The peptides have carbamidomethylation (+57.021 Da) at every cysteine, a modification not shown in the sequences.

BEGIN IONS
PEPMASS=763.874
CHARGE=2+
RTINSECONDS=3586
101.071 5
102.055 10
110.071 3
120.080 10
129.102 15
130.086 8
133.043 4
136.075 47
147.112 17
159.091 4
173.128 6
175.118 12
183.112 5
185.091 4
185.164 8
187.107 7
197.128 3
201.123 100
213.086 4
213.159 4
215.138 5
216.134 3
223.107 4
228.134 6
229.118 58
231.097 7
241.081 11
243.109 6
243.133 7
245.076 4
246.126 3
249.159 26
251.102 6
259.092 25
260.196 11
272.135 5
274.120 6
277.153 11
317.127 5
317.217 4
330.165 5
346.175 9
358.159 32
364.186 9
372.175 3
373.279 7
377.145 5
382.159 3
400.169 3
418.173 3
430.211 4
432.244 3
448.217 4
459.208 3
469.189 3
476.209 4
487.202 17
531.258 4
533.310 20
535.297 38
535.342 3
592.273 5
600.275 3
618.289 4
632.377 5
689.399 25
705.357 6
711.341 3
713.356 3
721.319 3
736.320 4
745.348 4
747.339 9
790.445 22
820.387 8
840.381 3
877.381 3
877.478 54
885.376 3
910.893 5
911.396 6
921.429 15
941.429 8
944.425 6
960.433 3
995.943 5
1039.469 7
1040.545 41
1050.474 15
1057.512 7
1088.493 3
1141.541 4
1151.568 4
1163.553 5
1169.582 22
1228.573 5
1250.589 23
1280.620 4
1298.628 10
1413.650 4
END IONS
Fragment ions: imm. E at 102.055; y1-H2O at 129.102; y1-NH3 at 130.086; imm. C(cam) at 133.043; imm. Y at 136.075; y1 at 147.112; a2 at 201.123; LE-CO internal at 215.138; YS-CO internal at 223.107; b2 at 229.118; EE-CO internal at 231.097; EE-H2O internal at 241.081; LE internal at 243.133; CL-CO internal at 246.126; YS internal at 251.102; EE internal at 259.092; y2 at 260.196; CL internal at 274.120; GVC internal at 317.127; a3 at 330.165; b3 at 358.159; LEE internal at 372.175; y3 at 373.279; TGVC internal at 418.173; GVCL internal at 430.211; a4 at 459.208; b4-H2O at 469.189; b4 at 487.202; y4 at 533.310; y5 at 632.377; y6 at 689.399; y7 at 790.445; y8 at 877.478; y9 at 1040.545; y10-H2O at 1151.568; y10 at 1169.582; y11-H2O at 1280.620; y11 at 1298.628
Assignment: DLEEYSTGVCLIK (very strong)
PTMs: only the fixed ones
Theoretical neutral mass: 1525.7334 Da
Share of listed intensity explained: 61%
Bond coverage: 11 of 12
Protein: Uncharacterized protein LOC116305623 (LOC116305623, A0A6P8IVU9)
Order not shown by the fragments: D1-L2

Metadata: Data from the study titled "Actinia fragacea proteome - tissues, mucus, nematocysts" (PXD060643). Organism: Actinia fragacea. Sample conditions: material: nematocysts; extract: SDT buffer protein extract, trypsin digest. Cleaved with trypsin. MS/MS acquired on Q Exactive HF.